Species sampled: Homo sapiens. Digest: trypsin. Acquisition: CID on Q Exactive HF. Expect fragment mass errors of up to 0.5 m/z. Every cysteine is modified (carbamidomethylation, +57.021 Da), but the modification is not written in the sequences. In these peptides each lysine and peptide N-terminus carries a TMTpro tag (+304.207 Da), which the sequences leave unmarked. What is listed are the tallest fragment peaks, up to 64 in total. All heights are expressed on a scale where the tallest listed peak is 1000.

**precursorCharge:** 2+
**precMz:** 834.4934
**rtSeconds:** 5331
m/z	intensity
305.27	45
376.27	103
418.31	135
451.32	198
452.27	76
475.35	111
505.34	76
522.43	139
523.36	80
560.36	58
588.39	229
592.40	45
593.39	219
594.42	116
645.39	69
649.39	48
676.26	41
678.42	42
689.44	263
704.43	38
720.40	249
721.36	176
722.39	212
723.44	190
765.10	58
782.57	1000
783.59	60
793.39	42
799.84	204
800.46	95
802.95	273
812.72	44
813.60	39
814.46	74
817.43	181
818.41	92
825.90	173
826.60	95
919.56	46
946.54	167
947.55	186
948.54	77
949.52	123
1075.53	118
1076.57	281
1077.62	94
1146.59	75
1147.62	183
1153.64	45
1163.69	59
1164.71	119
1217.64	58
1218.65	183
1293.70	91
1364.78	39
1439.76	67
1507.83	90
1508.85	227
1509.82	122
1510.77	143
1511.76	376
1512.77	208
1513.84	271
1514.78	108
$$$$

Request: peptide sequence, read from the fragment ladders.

Precursor neutral mass is 1666.972 Da (m/z 834.4934, charge state 2+).

y-ion series, C-terminus onward, starting at 19.018 (water plus a proton):
y1 451.32: +432.30 = K(+304.21)
y2 522.43: +71.11 = A
y3 593.39: +70.96 = A
y4 722.39: +129.00 = E
y 1076.57: +354.18 = a stretch of undetermined residues
y 1163.69: +87.12 = S
From: last y ion; to: whole peptide (MH+); difference: 504.29 = a gap (could be A + E, or L/I + S, or T + V, after taking off the terminal +304.21, in either order)

Here is the b series, read from the N-terminus and starting from a proton (1.007):
b1 376.27: +375.26 = A with the terminal +304.21
b3 592.40: +216.13 = a gap (could be D + T, or E + S, in either order)
b4 649.39: +56.99 = G
b5 720.40: +71.01 = A
b7 946.54: +226.14 = a gap (could be E + P, or L/I + L/I, in either order)
b8 1075.53: +128.99 = E
b9 1146.59: +71.06 = A
b10 1217.64: +71.05 = A
From the final b ion to the full peptide (MH+, water subtracted): 432.33 = K(+304.21)

Given the precursor mass, the b ion at 376.27 and the y ion at 1163.69 break bonds that are 129.03 apart: E

Reading, N- to C-terminus: AESGA<gap 226.14>EAAK (unresolved stretches are given as masses).

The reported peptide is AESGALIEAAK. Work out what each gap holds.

The gap of 226.14 is LI, calculated 226.168.
Peptide mass: 1666.975 Da (calculated).

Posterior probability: 0.99
Peak identities: 376.27 b1 | 418.31 y5++ | 451.32 y1 | 452.27 y1 M+1 | 522.43 y2 | 592.40 b3 | 593.39 y3 | 649.39 b4 | 704.43 y4-H2O | 720.40 b5 | 722.39 y4 | 817.43 y5-H2O | 818.41 y5-H2O M+1 | 946.54 b7 | 1075.53 b8 | 1076.57 y8 | 1077.62 y8 M+1 | 1146.59 b9 | 1163.69 y9 | 1217.64 b10